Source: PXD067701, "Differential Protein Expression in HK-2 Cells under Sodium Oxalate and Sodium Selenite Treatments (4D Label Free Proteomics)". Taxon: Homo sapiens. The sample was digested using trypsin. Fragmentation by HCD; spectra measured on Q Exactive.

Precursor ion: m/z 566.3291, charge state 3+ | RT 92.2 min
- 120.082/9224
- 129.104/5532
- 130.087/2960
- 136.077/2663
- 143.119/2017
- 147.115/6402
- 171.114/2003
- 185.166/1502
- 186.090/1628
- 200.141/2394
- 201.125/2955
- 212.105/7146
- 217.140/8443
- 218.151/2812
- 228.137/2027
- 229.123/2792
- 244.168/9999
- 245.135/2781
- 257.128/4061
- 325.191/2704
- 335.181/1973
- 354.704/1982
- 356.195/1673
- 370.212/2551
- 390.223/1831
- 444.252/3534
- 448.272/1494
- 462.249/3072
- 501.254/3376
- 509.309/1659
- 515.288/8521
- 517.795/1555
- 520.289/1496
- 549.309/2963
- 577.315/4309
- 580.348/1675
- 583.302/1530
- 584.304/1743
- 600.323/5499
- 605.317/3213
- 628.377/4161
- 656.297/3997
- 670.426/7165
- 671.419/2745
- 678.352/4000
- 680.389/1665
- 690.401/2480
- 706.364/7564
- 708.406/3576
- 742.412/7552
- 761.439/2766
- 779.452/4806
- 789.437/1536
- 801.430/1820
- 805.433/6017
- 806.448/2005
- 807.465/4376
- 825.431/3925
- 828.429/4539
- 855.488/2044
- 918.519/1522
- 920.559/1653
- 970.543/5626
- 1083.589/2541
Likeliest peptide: VPLAQAQALVTSELEK
Confidence: confident, 99%
Modifications: none | Share of listed intensity explained: 27% | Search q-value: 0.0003 | Organism: Homo sapiens | Observed mass: 1695.965 Da | Peptide ends: one end was not made by the enzyme
Explained peaks: {"y1-H2O": 129.104, "y1-NH3": 130.087, "y1": 147.115, "y4-NH3": 501.254, "b5": 509.309, "b6": 580.348, "y5": 605.317, "b7-H2O": 690.401, "y6": 706.364, "b7": 708.406, "y14-NH3^2": 742.412, "b8-H2O": 761.439, "b8": 779.452, "y7": 805.433, "y8": 918.519}